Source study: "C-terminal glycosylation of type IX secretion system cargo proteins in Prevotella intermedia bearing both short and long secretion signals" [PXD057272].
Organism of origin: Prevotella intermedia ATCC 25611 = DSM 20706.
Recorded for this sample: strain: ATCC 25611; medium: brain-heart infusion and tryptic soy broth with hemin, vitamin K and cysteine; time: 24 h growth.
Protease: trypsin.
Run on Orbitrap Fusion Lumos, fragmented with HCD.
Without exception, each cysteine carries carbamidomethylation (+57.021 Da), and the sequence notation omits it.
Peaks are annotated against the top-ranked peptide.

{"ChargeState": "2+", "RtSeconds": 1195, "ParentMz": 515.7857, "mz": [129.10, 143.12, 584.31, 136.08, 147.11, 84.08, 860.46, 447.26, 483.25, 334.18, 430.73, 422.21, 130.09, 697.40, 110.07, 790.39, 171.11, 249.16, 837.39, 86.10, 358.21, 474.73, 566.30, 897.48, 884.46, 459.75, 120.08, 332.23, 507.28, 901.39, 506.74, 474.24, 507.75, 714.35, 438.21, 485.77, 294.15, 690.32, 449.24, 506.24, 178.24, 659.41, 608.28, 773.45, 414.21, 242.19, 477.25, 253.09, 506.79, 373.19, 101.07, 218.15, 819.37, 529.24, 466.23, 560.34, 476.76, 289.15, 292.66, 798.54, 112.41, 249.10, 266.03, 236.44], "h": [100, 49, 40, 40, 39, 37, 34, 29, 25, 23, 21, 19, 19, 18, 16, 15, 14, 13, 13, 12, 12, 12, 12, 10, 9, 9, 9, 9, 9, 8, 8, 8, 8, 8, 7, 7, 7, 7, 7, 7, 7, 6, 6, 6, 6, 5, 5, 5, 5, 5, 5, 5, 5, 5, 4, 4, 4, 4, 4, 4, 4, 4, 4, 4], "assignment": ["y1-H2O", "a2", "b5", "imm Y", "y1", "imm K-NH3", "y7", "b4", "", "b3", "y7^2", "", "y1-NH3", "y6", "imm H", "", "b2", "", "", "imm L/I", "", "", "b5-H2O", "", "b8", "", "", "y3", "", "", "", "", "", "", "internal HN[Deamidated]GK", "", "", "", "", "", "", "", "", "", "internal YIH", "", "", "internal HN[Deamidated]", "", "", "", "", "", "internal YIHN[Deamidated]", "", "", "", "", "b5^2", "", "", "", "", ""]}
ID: GIYIHN[Deamidated]GKK
Match probability: 99%
Mods: deamidation on N6 | Elemental formula: C47H75N13O13 | Precursor mass error: -3.8 ppm | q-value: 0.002 | Neutral mass: 1029.557 Da